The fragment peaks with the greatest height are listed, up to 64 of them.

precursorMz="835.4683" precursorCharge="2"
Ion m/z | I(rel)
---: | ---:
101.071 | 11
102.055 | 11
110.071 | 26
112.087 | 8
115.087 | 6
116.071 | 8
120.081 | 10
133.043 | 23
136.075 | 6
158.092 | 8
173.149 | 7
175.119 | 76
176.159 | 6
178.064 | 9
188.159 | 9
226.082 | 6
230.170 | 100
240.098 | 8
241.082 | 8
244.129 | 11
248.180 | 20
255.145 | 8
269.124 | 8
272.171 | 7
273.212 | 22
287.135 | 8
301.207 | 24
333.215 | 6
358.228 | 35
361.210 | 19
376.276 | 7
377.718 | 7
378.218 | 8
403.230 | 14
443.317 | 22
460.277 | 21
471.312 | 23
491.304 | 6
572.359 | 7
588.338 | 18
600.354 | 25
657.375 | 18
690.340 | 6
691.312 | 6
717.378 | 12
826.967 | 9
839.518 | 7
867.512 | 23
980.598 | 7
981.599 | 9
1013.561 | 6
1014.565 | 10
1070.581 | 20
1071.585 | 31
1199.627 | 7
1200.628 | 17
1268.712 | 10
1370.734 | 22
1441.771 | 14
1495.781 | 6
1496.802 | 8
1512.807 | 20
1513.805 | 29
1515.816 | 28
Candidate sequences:
- (+229.16)-AGIEGPLLASEVER - 0.99
Theoretical neutral mass: 1668.9249 Da
Error: -1.7 ppm
Share of listed intensity explained: 48%
Protein: Protein SON (Son, Q9QX47)
Protein positions: 1775-1788
Protein's organism: Mus musculus
Residues the ladder does not order: P6-L7, A9-E11, V12-E13
Peak assignments:
102.055 → imm. E
112.087 → imm. R-NH3
158.092 → y1-NH3
175.119 → y1
230.170 → cleaved tag
273.212 → a1
287.135 → y2-NH3
301.207 → b1
358.228 → b2
403.230 → y3
443.317 → a3
471.312 → b3
572.359 → a4
600.354 → b4
657.375 → b5
690.340 → y6
839.518 → a7
867.512 → b7
980.598 → b8
1013.561 → y9
1070.581 → y10
1199.627 → y11

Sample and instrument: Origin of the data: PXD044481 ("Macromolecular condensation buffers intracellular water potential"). Species sampled: Mus musculus. Sample details: material: primary lung fibroblasts; tmt channels: control, hypoosmotic, hyperosmotic, low temperature, high temperature (duplicates) mixed in one run. The digest was prepared with trypsin. How were the spectra acquired? On Q Exactive, using HCD.